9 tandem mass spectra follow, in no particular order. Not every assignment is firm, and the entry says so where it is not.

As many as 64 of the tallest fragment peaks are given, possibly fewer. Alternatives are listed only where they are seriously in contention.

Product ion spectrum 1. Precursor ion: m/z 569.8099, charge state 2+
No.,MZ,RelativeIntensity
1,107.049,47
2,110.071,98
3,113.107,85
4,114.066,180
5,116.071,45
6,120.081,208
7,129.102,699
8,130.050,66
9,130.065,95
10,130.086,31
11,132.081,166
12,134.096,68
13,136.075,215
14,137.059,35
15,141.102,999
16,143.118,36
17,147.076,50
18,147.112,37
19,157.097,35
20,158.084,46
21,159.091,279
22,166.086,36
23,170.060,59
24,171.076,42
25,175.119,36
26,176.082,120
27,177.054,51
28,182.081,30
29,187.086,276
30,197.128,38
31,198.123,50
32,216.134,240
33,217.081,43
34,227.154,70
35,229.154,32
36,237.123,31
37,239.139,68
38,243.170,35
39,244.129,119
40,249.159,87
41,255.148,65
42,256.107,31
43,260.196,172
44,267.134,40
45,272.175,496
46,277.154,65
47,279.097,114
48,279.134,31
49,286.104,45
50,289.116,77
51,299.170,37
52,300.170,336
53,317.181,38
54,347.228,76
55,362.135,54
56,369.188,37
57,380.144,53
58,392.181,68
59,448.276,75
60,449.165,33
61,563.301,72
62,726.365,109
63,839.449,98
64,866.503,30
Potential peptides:
  LWIYDTSKL (99%)
Chemical formula: C55H83N11O15; Explained intensity: 31%; Backbone bonds with an ion: 6 of 8
Interpreted peaks:
  136.075 imm. Y
  159.091 imm. W
  243.170 y2-NH3
  260.196 y2
  272.175 a2
  299.170 internal TSK-H2O
  300.170 b2
  317.181 internal TSK
  347.228 y3
  362.135 internal YDT-H2O
  380.144 internal YDT
  392.181 internal IYD
  448.276 y4
  563.301 y5
  726.365 y6
  839.449 y7

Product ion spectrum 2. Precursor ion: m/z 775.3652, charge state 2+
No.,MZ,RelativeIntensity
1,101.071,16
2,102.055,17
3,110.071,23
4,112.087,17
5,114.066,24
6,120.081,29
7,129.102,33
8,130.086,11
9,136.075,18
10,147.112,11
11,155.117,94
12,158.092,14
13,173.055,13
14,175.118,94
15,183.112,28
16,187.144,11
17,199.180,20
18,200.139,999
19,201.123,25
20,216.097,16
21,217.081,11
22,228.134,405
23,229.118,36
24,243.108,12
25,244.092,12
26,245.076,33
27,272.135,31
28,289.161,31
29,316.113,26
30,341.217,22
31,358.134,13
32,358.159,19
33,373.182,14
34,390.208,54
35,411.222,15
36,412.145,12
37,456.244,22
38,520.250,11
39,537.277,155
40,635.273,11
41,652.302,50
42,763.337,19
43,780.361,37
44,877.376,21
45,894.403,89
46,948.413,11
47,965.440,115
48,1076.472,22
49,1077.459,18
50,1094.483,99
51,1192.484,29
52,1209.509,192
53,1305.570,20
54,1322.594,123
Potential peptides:
  [+57.0215]-GLIDEANQDFTNR (70%)
  another sequence or form (30%)
Interpreted peaks:
  101.071 imm. Q
  102.055 imm. E
  112.087 imm. R-NH3
  120.081 imm. F
  158.092 y1-NH3
  175.118 y1
  200.139 a2
  201.123 internal ID-CO
  216.097 internal TN
  217.081 internal DE-CO
  228.134 b2
  229.118 internal ID
  243.108 internal NQ
  244.092 internal QD
  245.076 internal DE
  272.135 y2-NH3
  289.161 y2
  316.113 internal DEA
  341.217 b3
  358.134 internal NQD
  358.159 internal IDE
  373.182 y3-NH3
  390.208 y3
  456.244 b4
  520.250 y4-NH3
  537.277 y4
  635.273 y5-NH3
  652.302 y5
  763.337 y6-NH3
  780.361 y6
  877.376 y7-NH3
  894.403 y7
  948.413 y8-NH3
  965.440 y8
  1076.472 y9-H2O
  1077.459 y9-NH3
  1094.483 y9
  1192.484 y10-NH3
  1209.509 y10
  1305.570 y11-NH3
  1322.594 y11

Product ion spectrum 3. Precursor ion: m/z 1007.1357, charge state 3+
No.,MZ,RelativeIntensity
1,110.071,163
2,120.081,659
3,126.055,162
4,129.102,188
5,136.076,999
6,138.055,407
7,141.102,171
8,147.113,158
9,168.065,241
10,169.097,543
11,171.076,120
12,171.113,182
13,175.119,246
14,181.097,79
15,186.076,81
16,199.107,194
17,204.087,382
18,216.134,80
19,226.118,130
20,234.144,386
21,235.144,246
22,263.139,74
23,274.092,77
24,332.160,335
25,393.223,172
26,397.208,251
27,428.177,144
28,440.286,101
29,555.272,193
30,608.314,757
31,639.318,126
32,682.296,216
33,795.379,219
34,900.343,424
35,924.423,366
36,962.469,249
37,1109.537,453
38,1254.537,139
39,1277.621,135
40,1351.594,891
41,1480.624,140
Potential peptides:
  AALSHQPQEFPAYVEPTNDEIC[+57.0215]EAFR (90%)
Chemical formula: C133H195N35O44S; Explained intensity: 73%; Backbone bonds with an ion: 12 of 25
Interpreted peaks:
  110.071 imm. H
  120.081 imm. F
  136.076 imm. Y
  141.102 internal PA-CO
  169.097 internal PA
  171.113 internal PT-CO
  175.119 y1
  181.097 internal PT-H2O
  199.107 internal PT
  226.118 internal QP
  235.144 internal YV-CO
  263.139 internal YV
  332.160 internal PAY
  393.223 y3
  428.177 internal PTND
  555.272 b10 2+
  608.314 b6
  639.318 b12 2+
  682.296 y5
  795.379 y6
  924.423 y7
  962.469 b9
  1109.537 b10
  1254.537 y10
  1277.621 b12
  1351.594 y11
  1480.624 y12

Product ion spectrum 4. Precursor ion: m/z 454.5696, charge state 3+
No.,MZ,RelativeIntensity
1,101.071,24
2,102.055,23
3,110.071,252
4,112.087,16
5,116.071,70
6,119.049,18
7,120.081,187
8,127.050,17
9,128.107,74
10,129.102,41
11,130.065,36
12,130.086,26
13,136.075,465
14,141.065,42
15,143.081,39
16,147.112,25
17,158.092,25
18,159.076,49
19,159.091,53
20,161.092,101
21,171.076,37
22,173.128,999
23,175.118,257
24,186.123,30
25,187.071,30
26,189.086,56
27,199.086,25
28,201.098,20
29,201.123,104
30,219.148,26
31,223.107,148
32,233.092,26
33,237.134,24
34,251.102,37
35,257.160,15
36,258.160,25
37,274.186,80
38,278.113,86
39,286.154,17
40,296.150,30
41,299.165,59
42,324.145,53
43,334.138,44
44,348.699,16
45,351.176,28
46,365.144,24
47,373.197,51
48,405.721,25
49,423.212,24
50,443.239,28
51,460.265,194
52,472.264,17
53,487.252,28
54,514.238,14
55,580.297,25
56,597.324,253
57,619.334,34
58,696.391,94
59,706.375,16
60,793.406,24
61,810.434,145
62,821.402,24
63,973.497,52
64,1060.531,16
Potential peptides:
  SLTSYNVHWVR (99%)
Chemical formula: C62H92N18O17; Explained intensity: 80%; Backbone bonds with an ion: 9 of 10
Interpreted peaks:
  110.071 imm. H
  112.087 imm. R-NH3
  136.075 imm. Y
  158.092 y1-NH3
  159.091 imm. W
  161.092 internal TS-CO
  171.076 internal TS-H2O
  173.128 a2
  175.118 y1
  189.086 internal TS
  201.123 b2
  223.107 internal SY-CO
  233.092 internal SY-H2O
  237.134 internal VH
  251.102 internal SY
  257.160 y2-NH3
  258.160 internal WV-CO
  274.186 y2
  278.113 internal YN
  286.154 internal WV
  296.150 internal HW-CO
  299.165 y4 2+
  324.145 internal HW
  348.699 y5 2+
  351.176 internal NVH
  365.144 internal SYN
  405.721 y6 2+
  423.212 internal VHW
  443.239 y3-NH3
  460.265 y3
  487.252 y7 2+
  514.238 internal YNVH
  580.297 y4-NH3
  597.324 y4
  696.391 y5
  793.406 y6-NH3
  810.434 y6
  973.497 y7
  1060.531 y8

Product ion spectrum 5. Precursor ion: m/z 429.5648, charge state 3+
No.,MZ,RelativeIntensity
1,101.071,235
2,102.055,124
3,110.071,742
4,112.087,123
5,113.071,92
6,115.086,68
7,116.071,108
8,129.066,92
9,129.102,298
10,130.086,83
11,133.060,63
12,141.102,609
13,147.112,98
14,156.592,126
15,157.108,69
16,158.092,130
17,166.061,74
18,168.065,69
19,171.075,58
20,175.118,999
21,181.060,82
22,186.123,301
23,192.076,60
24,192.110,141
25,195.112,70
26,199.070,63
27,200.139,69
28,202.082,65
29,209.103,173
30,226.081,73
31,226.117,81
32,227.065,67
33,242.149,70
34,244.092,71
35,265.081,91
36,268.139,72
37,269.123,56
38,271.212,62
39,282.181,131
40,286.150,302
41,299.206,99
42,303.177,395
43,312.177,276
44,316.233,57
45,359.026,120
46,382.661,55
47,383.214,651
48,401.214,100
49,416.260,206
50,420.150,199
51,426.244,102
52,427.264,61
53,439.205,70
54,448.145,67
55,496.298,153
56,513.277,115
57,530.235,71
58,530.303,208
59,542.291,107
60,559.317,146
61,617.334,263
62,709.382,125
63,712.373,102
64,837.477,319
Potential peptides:
  [+57.0215]-KLQDQSNIQR (85%)
  K[+57.0215]LQDQSNIQR (5%)
Too few site-determining ions to place the modification firmly.
Chemical formula: C52H91N19O19; Explained intensity: 42%; Backbone bonds with an ion: 9 of 9
Interpreted peaks under the best match:
  101.071 imm. Q
  112.087 imm. R-NH3
  141.102 b2-H2O 2+
  157.108 y1-H2O
  158.092 y1-NH3
  175.118 y1
  186.123 b1
  271.212 a2
  282.181 b2-NH3
  286.150 y2-NH3
  299.206 b2
  303.177 y2
  416.260 y3
  427.264 b3
  513.277 y4-NH3
  530.303 y4
  542.291 b4
  617.334 y5

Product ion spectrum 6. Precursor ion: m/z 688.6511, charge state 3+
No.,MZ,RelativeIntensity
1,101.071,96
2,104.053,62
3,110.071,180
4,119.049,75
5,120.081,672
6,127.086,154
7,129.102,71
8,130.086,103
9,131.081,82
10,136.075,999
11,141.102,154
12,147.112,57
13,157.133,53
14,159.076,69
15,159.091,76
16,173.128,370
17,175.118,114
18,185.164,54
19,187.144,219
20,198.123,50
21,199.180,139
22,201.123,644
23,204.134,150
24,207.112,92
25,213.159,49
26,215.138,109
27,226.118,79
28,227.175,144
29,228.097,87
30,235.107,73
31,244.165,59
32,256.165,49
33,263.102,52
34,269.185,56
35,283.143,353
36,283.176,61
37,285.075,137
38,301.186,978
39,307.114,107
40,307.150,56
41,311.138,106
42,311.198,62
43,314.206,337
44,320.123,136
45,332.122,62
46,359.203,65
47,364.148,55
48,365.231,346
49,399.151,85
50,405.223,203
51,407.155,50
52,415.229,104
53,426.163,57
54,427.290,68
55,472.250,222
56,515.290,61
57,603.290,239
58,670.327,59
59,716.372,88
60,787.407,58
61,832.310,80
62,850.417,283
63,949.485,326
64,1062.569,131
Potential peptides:
  YFDSFGDLSSASAIMGNPK[+57.0215] (35%)
  another sequence or form (65%)
Interpreted peaks:
  104.053 imm. M
  120.081 imm. F
  136.075 imm. Y
  204.134 y1
  283.143 a2
  283.176 y2-H2O
  301.186 y2
  311.138 b2
  320.123 internal FGD
  407.155 internal DSFG
  415.229 y3
  426.163 b3
  472.250 y4
  603.290 y5
  716.372 y6
  787.407 y7
  832.310 b7

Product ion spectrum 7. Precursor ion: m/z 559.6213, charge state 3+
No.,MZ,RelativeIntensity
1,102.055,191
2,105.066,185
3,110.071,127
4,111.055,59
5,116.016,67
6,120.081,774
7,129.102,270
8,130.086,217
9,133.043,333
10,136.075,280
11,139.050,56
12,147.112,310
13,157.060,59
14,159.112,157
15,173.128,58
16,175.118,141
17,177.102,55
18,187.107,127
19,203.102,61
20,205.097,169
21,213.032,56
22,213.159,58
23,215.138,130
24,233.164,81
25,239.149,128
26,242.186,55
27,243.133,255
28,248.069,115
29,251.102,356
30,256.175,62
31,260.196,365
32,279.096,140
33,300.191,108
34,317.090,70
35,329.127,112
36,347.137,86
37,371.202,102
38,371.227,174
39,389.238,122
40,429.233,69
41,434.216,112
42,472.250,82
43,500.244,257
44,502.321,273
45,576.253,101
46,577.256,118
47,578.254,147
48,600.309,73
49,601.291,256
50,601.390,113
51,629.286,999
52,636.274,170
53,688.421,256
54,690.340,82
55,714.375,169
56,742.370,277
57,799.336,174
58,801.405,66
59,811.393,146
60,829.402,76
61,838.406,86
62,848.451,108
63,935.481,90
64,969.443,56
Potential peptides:
  VRDEELSC[+57.0215]SVLELK (99%)
Chemical formula: C70H121N19O26S; Explained intensity: 71%; Backbone bonds with an ion: 12 of 13
Interpreted peaks:
  102.055 imm. E
  120.081 b2-NH3 2+
  129.102 y1-H2O
  130.086 y1-NH3
  133.043 imm. C(cam)
  147.112 y1
  159.112 internal SV-CO
  177.102 b3-H2O 2+
  187.107 internal SV
  213.159 internal VL
  215.138 internal EL-CO
  239.149 b2-NH3
  242.186 y2-H2O
  243.133 internal EL
  248.069 internal SC[+57.0215]
  256.175 b2
  260.196 y2
  300.191 internal SVL
  329.127 internal C[+57.0215]SV-H2O
  347.137 internal C[+57.0215]SV
  371.202 b3
  371.227 y3-H2O
  389.238 y3
  429.233 internal SVLE
  472.250 a4
  500.244 b4
  502.321 y4
  601.291 a5
  601.390 y5
  629.286 b5
  688.421 y6
  714.375 a6
  742.370 b6
  801.405 a7
  811.393 b7-H2O
  829.402 b7
  848.451 y7
  935.481 y8

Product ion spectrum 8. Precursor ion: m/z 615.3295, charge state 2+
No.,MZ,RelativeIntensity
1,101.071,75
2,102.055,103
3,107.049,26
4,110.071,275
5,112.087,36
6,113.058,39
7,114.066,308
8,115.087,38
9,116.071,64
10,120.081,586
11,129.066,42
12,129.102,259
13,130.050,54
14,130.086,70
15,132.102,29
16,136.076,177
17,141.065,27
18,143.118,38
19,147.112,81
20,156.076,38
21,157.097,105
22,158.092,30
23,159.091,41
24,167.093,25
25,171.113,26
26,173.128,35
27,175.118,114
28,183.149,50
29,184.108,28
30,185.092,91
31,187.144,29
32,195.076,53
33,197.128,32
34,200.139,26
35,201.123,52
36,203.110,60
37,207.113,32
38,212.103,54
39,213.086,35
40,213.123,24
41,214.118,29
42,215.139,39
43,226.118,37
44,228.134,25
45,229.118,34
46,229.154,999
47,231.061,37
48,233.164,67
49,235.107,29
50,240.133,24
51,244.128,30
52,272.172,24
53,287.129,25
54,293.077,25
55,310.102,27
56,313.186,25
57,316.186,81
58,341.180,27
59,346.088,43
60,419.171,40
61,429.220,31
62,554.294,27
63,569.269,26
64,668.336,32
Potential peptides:
  NPDKNVVFSPL (98%)
Chemical formula: C56H88N14O17; Explained intensity: 39%; Backbone bonds with an ion: 6 of 10
Interpreted peaks:
  120.081 imm. F
  132.102 y1
  184.108 a2
  195.076 b2-NH3
  212.103 b2
  229.154 y2
  310.102 b3-NH3
  313.186 internal NVV
  316.186 y3
  341.180 internal PDK
  554.294 internal PDKNV
  569.269 b5
  668.336 b6

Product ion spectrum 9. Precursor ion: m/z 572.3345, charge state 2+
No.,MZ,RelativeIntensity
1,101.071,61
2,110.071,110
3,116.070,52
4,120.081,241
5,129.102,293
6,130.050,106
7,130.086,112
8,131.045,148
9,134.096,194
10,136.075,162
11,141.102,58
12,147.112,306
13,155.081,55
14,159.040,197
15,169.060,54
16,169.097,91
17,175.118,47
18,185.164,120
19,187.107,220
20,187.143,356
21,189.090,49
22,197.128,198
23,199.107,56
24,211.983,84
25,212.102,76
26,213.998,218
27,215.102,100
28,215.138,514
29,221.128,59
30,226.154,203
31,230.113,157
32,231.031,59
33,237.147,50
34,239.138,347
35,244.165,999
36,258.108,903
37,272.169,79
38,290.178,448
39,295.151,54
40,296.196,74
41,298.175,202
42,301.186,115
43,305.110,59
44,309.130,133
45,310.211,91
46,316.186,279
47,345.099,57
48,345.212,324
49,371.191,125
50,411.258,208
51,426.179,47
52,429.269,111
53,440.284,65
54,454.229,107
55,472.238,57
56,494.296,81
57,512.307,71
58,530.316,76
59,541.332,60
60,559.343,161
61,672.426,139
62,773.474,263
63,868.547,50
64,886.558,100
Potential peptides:
  [+43.0058]-DVLTITLTPK (90%)
Chemical formula: C51H90N12O17; Explained intensity: 50%; Backbone bonds with an ion: 8 of 9
Interpreted peaks:
  129.102 y1-H2O
  130.086 y1-NH3
  131.045 a1
  147.112 y1
  159.040 b1
  226.154 y2-H2O
  230.113 a2
  244.165 y2
  258.108 b2
  298.175 internal TIT-H2O
  316.186 internal TIT
  345.212 y3
  371.191 b3
  429.269 internal LTIT
  440.284 y4-H2O
  454.229 b4-H2O
  472.238 b4
  541.332 y5-H2O
  559.343 y5
  672.426 y6
  773.474 y7
  868.547 y8-H2O
  886.558 y8

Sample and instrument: Organism of origin: Rattus norvegicus. The peptides come from proteins digested with trypsin.